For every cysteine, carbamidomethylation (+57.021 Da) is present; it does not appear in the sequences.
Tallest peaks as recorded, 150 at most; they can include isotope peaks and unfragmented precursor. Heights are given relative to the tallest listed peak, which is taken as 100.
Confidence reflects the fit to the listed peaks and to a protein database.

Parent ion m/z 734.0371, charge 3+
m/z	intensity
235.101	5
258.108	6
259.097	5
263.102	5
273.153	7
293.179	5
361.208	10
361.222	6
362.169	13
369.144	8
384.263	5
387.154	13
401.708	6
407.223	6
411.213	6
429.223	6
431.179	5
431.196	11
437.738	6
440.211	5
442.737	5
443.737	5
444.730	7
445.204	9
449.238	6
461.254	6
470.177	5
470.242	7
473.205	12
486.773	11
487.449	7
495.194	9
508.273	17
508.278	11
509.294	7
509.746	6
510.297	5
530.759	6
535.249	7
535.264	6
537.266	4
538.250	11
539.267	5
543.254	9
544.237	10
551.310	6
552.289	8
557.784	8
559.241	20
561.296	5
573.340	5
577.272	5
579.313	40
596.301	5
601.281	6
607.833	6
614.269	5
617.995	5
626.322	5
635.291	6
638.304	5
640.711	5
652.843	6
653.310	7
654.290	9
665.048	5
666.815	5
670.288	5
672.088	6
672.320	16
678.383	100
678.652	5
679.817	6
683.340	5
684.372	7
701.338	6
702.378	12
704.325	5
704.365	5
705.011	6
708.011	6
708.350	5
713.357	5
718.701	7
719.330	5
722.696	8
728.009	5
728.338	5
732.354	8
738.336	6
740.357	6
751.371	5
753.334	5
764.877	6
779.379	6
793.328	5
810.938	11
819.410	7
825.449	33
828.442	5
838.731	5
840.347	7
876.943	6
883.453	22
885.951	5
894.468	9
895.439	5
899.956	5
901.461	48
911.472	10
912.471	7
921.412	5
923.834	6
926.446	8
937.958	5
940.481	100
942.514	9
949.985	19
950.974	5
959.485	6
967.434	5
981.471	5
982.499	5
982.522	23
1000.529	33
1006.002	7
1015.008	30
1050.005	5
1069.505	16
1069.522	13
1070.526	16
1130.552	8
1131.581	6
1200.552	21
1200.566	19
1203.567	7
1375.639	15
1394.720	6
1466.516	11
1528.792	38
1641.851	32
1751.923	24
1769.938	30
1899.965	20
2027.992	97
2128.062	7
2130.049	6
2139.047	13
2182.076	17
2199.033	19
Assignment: ATEEQLKTVMEN[+0.9840]FVAFVDK (confidence 99%)
Precursor mass error: +5.7 ppm
Explained intensity: 51%
Bond coverage: 14 of 18
Protein match: Albumin (ALB, P02769)
Protein positions: 562-580
Organism: Bos taurus
Measured neutral mass: 2199.089 Da
Matched peaks: y3 = 361.208; y4 = 508.278; y5 = 579.313; y6 = 678.383; y7 = 825.449; y8 = 940.481; y9 = 1069.522; y9^2+ = 535.264; y10 = 1200.566; y13 = 1528.792; y13^2+ = 764.877; y14 = 1641.851; y15 = 1769.938; y16^2+ = 949.985; y17 = 2027.992; b4 = 431.179; b5 = 559.241; b6 = 672.320; b8 = 901.461; b9 = 1000.529; b10 = 1131.581; b12 = 1375.639; y5-H2O = 561.296; y15-H2O = 1751.923; y15-NH3^2+ = 876.943; y17-NH3^2+ = 1006.002; b8-H2O = 883.453; b9-H2O = 982.522; b10-NH3^2+ = 557.784; b12-NH3^2+ = 679.817; b13-NH3^2+ = 753.334; internal-EQ = 258.108; internal-N[+0.9840]F = 263.102; internal-N[+0.9840]FV = 362.169; internal-EEQ-H2O = 369.144; internal-EEQ = 387.154; y9 iso1 = 1070.526

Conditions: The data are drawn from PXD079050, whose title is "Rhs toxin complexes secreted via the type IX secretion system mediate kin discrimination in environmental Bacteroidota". The sample was taken from Chryseobacterium nematophagum. Conditions of this sample: material: culture supernatant (secreted proteins); time: overnight culture; extract: TCA precipitation. The protease used was trypsin. Spectra from timsTOF HT.